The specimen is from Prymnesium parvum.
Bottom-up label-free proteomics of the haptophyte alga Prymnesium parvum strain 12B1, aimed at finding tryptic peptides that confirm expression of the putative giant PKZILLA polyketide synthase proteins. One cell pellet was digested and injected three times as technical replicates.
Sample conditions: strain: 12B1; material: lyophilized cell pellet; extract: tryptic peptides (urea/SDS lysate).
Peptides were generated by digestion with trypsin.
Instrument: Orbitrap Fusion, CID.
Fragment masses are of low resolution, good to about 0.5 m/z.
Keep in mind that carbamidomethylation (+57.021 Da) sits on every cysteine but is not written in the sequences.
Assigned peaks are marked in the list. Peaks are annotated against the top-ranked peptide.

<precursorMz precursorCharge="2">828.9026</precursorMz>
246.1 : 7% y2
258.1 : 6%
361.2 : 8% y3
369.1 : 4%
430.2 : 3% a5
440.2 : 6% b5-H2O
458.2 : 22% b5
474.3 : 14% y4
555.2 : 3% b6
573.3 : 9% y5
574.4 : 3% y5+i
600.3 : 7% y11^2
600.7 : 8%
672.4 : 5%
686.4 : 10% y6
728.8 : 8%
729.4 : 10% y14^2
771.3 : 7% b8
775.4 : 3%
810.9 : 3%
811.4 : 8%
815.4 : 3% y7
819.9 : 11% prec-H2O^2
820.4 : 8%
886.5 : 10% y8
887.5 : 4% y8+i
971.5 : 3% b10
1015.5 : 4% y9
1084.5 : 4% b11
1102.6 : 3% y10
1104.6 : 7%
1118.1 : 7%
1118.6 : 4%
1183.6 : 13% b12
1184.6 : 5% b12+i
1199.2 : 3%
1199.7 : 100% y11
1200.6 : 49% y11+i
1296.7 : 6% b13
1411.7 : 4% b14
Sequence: AEAGEPSEAELVIDAR
Confidence: 99%
PTMs: none
Precursor mass error: -5.8 ppm
Matched intensity: 82%
Bond coverage: 11 of 15
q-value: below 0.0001
Protein's organism: Prymnesium parvum
Precursor neutral mass: 1655.791 Da